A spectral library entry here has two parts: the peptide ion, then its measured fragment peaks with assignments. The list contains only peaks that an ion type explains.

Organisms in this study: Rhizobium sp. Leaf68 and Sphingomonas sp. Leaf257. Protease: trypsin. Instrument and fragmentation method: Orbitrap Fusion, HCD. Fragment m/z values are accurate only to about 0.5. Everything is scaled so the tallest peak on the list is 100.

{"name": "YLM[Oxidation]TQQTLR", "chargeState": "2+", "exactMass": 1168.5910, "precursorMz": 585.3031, "peakList": [[175.1, 37, "y1"], [249.1, 100, "a2"], [277.1, 35, "b2"], [372.2, 13, "y3-NH3"], [389.2, 19, "y3"], [424.1, 29, "b3"], [447.2, 20, "y7 2+"], [517.3, 68, "y4"], [518.4, 12, "y4 isotope"], [576.4, 10, "parent-H2O 2+"], [645.4, 39, "y5"], [728.4, 14, "y6-H2O"], [746.5, 97, "y6"], [747.4, 12, "y6 isotope"], [893.4, 70, "y7"]]}
P(correct): 99%

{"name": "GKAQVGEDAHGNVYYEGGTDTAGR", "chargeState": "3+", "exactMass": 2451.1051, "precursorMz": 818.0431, "peakList": [[129.1, 62, "b3 2+"], [136.1, 16, "imm(Y)"], [186.2, 39, "b2"], [239.2, 20, "b3-H2O"], [257.1, 16, "b3"], [404.3, 33, "y4"], [467.3, 17, "b5-NH3"], [484.3, 30, "b5"], [497.3, 18, "b10 2+"], [582.9, 72, "b12 2+"], [632.5, 63, "b13 2+"], [677.3, 24, "y7"], [713.9, 41, "b14 2+"], [734.4, 100, "y8"], [735.5, 20, "y8 isotope"], [785.5, 17, "b8"], [786.5, 11, "b8 isotope"], [798.9, 32, "y15 2+"], [812.1, 18, "parent-H2O 3+"], [834.5, 23, "y16 2+"], [845.4, 12, "y9-H2O"], [860.0, 17, "b16 2+"], [863.4, 50, "y9"], [888.5, 13, "b17 2+"], [985.1, 62, "y19 2+"], [1026.4, 72, "y10"], [1027.4, 20, "y10 isotope"], [1034.6, 29, "y20 2+"], [1089.7, 13, "y21-H2O 2+"]]}
P(correct): 99%